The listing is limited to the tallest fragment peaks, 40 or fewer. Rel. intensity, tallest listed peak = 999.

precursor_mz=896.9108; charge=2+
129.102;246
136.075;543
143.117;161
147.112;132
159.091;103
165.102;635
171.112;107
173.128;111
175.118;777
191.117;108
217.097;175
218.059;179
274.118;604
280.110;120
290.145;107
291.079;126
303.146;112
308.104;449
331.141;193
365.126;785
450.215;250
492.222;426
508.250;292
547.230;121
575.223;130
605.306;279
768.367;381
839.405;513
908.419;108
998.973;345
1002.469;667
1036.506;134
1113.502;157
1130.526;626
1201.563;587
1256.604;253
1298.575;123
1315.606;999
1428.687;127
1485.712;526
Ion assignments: 175.118: y1 +R, 290.145: y2 +D, 492.222: y4 +AM, 605.306: y5 +I, 768.367: y6 +Y, 839.405: y7 +A, 1002.469: y8 +Y, 1130.526: y9 +Q, 1201.563: y10 +A, 1315.606: y11 +N, 1428.687: y12 +I, 1485.712: y13 +G, 308.104: b2 +FC(+57.02), 365.126: b3 +G, 1113.502: y9-NH3, 1298.575: y11-NH3, 575.223: b5-NH3, 280.110: a2, 143.117: int GI-CO, 171.112: int GI, 218.059: int C(+57.02)G, 331.141: int C(+57.02)GI, 136.075: imm. Y
What it could be:
  FC(+57.02)GINAQYAYIAMDR 0.99
Modified residues: carbamidomethylation on C2; Formula: C79H117N21O23S2; Calculated monoisotopic mass: 1791.8073 Da; Bonds covered: 12 of 14; Protein: Nodulation protein E (PTTT1_LOCUS35120, A0A8J9SRF5); Neutral mass: 1791.807 Da; Order not shown by the fragments: F1-C2, A12-M13

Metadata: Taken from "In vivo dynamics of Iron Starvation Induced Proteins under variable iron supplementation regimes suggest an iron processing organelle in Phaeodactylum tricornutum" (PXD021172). The sample was taken from Phaeodactylum tricornutum. The study follows the in vivo localisation of fluorescently tagged iron starvation induced proteins in the diatom Phaeodactylum tricornutum under different iron sources and iron status. A global proteomic analysis compared iron-deficient cells with iron-deficient cells exposed to the siderophore-analogue gallium-desferrichrome (Ga(III)-DFCH) to identify cellular responses to siderophores. Sample conditions: material: cells. Protease for the digest: trypsin. Data were collected on Q Exactive Plus.